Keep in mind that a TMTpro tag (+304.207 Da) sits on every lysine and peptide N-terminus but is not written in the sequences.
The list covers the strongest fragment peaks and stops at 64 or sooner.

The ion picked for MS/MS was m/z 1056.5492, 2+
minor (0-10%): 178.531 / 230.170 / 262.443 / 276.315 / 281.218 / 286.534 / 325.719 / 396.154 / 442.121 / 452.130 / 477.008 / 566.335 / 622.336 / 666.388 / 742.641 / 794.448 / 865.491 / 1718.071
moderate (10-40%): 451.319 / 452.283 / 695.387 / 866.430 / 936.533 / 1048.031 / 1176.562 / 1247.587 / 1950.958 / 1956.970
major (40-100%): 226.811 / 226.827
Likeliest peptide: FNQGDYFAAVEDK
Confidence in the match: confident
Chemical formula: C84[13C]14H144N18[15N]4O29; Calculated monoisotopic mass: 2111.0821 Da; Mass error: +0.8 ppm; Backbone bonds with an ion: 7 of 12; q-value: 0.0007; Precursor neutral mass: 2111.084 Da; Order taken from the database: N2-D5, Y6-F7, E11-D12
Fragment matches: y1 at 451.32, y3 at 695.39, y4 at 794.45, y5 at 865.49, y6 at 936.53, b1 at 452.28, b5 at 866.43, b7 at 1176.56, b8 at 1247.59, a3 at 666.39, prec-17(2+) at 1048.03

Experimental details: The proteins were cleaved with trypsin. Acquired on Orbitrap Fusion Lumos.